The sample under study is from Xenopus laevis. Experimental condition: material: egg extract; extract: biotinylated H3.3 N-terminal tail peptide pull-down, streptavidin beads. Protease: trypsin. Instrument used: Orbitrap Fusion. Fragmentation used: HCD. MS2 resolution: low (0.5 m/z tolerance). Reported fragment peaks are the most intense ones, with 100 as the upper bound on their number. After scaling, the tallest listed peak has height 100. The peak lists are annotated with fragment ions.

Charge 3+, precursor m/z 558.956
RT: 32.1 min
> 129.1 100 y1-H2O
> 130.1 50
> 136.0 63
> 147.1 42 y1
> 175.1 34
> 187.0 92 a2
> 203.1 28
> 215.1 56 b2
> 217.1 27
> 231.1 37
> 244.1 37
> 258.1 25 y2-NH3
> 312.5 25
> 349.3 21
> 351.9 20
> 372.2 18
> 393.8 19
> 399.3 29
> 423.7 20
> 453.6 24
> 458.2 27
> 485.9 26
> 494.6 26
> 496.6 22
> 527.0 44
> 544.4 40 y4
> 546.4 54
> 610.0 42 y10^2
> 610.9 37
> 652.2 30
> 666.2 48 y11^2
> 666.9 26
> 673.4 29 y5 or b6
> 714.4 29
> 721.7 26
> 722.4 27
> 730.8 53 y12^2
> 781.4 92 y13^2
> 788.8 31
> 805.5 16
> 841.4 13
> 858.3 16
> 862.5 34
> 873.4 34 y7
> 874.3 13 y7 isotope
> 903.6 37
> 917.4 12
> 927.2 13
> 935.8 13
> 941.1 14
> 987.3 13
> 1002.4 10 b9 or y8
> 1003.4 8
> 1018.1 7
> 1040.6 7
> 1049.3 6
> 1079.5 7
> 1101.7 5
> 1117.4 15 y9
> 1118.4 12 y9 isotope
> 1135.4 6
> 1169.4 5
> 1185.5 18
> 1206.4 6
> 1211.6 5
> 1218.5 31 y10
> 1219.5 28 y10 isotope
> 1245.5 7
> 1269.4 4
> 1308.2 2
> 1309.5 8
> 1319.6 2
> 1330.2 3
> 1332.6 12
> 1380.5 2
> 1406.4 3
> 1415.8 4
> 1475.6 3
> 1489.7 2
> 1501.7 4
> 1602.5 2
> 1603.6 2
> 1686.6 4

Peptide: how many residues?
Length: 14 residues.

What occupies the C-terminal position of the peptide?
Lysine, K.

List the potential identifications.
{"ITELTDEEAERLQK": 0.99}

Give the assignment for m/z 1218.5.
It is y10 at m/z 1218.5: the last 10 residues (TDEEAERLQK), charge 1+.